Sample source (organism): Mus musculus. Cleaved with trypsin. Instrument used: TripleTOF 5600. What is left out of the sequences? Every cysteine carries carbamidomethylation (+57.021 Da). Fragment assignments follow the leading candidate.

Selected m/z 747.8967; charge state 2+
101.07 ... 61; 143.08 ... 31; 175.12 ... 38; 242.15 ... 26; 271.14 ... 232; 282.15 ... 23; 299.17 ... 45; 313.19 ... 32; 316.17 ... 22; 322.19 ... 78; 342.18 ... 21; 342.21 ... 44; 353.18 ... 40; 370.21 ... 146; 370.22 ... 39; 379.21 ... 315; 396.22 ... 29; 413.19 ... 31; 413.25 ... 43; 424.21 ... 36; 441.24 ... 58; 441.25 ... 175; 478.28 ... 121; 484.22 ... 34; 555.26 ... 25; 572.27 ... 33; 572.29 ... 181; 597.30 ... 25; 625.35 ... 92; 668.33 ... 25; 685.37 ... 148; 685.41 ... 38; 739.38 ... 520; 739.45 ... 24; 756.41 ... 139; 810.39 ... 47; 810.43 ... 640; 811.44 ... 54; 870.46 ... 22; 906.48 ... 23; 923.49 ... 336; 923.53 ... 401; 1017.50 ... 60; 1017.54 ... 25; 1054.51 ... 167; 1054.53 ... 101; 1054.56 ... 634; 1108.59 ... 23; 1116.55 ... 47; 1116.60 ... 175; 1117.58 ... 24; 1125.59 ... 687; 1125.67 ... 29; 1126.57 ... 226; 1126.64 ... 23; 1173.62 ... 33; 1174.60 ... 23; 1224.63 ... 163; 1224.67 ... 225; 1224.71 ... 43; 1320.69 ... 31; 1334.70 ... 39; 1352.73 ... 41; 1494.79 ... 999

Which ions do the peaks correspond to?
ion	m/z
prec	1494.79
y10	1125.59
y7	810.43
y9	1054.56
y6	739.38
y8	923.53
y3	379.21
b3	271.14
y11	1224.67
b6	572.29
b11	1116.60
b5	441.25
b7	685.37
b4	370.21
b8	756.41
y4	478.28
y5	625.35
y2	322.19
imm. Q	101.07
int AQV	299.17
a4	342.21
a5	413.25
y12	1352.73
b4-NH3	353.18
y1	175.12
b5-NH3	424.21
b12	1173.62
b13	1320.69
b2	143.08
b7-NH3	668.33
b6-NH3	555.26
y8-NH3	906.48
int AMI	316.17
b9	870.46

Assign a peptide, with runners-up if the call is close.
AAQVAMIANFVGFR
Match probability: 0.99

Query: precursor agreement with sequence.
Calc. m/z 747.8979, error -1.6 ppm.